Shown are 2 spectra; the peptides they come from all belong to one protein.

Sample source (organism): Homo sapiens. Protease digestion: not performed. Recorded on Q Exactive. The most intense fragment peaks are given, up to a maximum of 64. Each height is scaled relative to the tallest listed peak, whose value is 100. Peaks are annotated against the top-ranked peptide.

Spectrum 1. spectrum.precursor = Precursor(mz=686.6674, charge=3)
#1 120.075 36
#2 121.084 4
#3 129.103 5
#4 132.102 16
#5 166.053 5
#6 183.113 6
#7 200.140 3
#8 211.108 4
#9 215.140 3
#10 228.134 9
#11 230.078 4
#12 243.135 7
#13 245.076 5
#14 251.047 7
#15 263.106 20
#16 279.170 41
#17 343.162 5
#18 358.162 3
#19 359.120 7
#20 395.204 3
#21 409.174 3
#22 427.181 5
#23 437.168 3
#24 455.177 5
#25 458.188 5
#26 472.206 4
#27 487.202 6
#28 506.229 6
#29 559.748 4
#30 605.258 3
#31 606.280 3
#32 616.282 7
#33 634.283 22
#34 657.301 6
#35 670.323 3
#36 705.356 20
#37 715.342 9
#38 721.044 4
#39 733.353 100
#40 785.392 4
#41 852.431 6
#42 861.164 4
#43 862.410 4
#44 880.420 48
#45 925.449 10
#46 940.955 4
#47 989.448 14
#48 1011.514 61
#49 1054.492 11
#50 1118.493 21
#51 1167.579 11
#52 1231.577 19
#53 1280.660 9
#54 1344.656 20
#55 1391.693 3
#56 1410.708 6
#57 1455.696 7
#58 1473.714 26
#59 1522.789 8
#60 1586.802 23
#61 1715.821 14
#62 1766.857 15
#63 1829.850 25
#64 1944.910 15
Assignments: y3 (395.204); y5 (657.301); y6 (785.392); y8 (989.448); y9 (1118.493); y9 2+ (559.748); y10 (1231.577); y10 2+ (616.282); y11 (1344.656); y12 (1473.714); y13 (1586.802); y14 (1715.821); y16 (1944.910); b2 (228.134); b3 (343.162); b4 (472.206); y8-CH4SO (925.449); y9-CH4SO (1054.492); y10-CH4SO (1167.579); y11-CH4SO (1280.660); y12-H2O (1455.696); y13-CH4SO (1522.789); y15-CH4SO (1766.857); b2-NH3 (211.108); b4-NH3 (455.177); a2 (200.140); internal DEL (358.162); internal NDE (359.120); internal DELE (487.202)
Best hit: LNDELEIIEGM[Oxidation]KFDRGY
Estimated probability: 99%

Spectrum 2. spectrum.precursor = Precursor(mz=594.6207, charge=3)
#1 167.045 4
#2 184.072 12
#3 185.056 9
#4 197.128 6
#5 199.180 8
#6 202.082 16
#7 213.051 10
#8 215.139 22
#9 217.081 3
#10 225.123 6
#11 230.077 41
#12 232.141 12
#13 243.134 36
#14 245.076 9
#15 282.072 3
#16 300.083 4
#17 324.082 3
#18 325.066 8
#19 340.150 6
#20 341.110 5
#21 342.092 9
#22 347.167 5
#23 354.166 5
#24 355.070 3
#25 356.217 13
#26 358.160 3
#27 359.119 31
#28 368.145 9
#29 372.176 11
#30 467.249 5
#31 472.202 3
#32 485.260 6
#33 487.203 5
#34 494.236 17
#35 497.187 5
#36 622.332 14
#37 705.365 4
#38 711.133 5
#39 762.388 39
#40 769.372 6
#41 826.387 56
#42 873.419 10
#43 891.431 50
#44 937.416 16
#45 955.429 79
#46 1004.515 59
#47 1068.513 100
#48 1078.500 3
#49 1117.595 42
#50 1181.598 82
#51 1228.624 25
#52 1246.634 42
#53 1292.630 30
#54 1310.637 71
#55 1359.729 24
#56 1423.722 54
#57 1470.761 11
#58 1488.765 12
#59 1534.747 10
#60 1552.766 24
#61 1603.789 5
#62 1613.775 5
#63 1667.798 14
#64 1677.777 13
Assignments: y2 (232.141); y3 (347.167); y4 (494.236); y5 (622.332); y6 (769.372); y7 (826.387); y8 (955.429); y9 (1068.513); y10 (1181.598); y11 (1310.637); y12 (1423.722); y13 (1552.766); y14 (1667.798); b2 (230.077); b3 (359.119); b4 (472.202); y6-CH4SO (705.365); y7-CH4SO (762.388); y8-CH4SO (891.431); y8-H2O (937.416); y9-CH4SO (1004.515); y10-CH4SO (1117.595); y11-CH4SO (1246.634); y11-H2O (1292.630); y12-CH4SO (1359.729); y13-CH4SO (1488.765); y13-H2O (1534.747); y14-CH4SO (1603.789); b2-NH3 (213.051); b3-H2O (341.110); b3-NH3 (342.092); a2 (202.082); internal EL-CO (215.139); internal DE-CO (217.081); internal EL-H2O (225.123); internal EL (243.134); internal DE (245.076); internal DEL-H2O (340.150); internal ELE-H2O (354.166); internal LEI (356.217); internal DEL (358.160); internal ELE (372.176); internal ELEI (485.260); internal DELE (487.203)
Best hit: NDELEIIEGM[Oxidation]KFDRG
Estimated probability: 99%

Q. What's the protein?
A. 60 kDa heat shock protein, mitochondrial (HSPD1, P10809).

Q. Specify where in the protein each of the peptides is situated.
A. LNDELEIIEGMKFDRGY (207-223), NDELEIIEGMKFDRG (208-222).

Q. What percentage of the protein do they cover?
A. 17 out of 573 residues (3%).